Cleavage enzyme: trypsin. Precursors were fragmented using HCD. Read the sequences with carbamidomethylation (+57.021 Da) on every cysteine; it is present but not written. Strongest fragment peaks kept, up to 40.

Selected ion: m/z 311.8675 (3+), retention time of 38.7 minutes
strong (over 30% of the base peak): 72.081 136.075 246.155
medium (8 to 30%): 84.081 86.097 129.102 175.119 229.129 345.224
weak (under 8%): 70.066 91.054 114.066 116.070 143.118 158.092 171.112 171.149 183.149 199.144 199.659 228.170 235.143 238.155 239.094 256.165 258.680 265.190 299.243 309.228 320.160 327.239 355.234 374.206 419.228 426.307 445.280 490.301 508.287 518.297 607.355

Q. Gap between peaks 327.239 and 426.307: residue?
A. Subtraction gives 99.068, which matches the residue mass of valine (V) (99.068).

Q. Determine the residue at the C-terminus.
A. It is arginine (R).

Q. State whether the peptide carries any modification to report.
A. No modification to report.

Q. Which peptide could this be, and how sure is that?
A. VKVVYVAR 0.99

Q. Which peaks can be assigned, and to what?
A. y1 (175.119); y2 (246.155); y3 (345.224); y4 (508.287); y5 (607.355); b2 (228.170); b3 (327.239); b4 (426.307); y1-17 (158.092); y2-17 (229.129); b3-18 (309.228); a3 (299.243); internal VA-28 (143.118); internal VA (171.112); internal VV-28 (171.149); internal VV (199.144); internal KVVY (490.301); V immonium (72.081); K-17 immonium (84.081); Y immonium (136.075)

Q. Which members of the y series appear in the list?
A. y1, y2, y3, y4 and y5.

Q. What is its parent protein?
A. Sulfotransferase 1A1 (SULT1A1, P50225), residues 123 to 130 (shared; other genes: 3).